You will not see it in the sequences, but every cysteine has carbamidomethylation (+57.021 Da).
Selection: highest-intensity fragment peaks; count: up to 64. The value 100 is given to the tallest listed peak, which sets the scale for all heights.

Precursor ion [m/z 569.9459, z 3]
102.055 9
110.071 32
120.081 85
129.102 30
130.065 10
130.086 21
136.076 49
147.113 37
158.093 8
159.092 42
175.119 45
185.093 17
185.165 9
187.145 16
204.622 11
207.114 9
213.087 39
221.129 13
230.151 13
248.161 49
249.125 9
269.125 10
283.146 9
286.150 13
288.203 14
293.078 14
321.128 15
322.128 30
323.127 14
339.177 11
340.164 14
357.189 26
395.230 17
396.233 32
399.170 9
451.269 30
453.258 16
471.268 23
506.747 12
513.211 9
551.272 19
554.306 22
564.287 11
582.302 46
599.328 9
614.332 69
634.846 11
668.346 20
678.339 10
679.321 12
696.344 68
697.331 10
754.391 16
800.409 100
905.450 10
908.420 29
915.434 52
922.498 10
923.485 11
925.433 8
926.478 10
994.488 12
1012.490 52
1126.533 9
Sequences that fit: {"ERAPQNPDWYYIR": 0.99}
Mods: none
Formula: C78H110N22O22
Calculated monoisotopic mass: 1706.8165 Da
Precursor mass error: -0.4 ppm
Explained intensity: 58%
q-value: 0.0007
Order not shown by the fragments: E1-R2, P4-Q5
Fragment annotation: 102.06 = a1 | 136.08 = imm(Y) | 158.09 = y1-NH3 | 159.09 = imm(W) | 175.12 = y1 | 185.09 = internal PD-CO | 213.09 = internal PD | 269.13 = b2-NH3 | 286.15 = b2 | 288.20 = y2 | 339.18 = b3-H2O | 340.16 = b3-NH3 | 357.19 = b3 | 451.27 = y3 | 453.26 = internal RAPQ | 506.75 = y7²⁺ | 513.21 = internal WYY | 554.31 = a5 | 564.29 = b5-H2O | 582.30 = b5 | 614.33 = y4 | 668.35 = a6 | 678.34 = b6-H2O | 679.32 = b6-NH3 | 696.34 = b6 | 800.41 = y5 | 908.42 = b8 | 915.43 = y6 | 994.49 = y7-H2O | 1012.49 = y7 | 1126.53 = y8

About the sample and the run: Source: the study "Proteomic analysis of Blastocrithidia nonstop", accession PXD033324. Experimental condition: organism: Blastocrithidia nonstop; strain: p57; material: cells; extract: tryptic peptides (FASP). Enzymatic digestion was performed using trypsin. Instrument = LTQ Orbitrap Elite; fragmentation = HCD.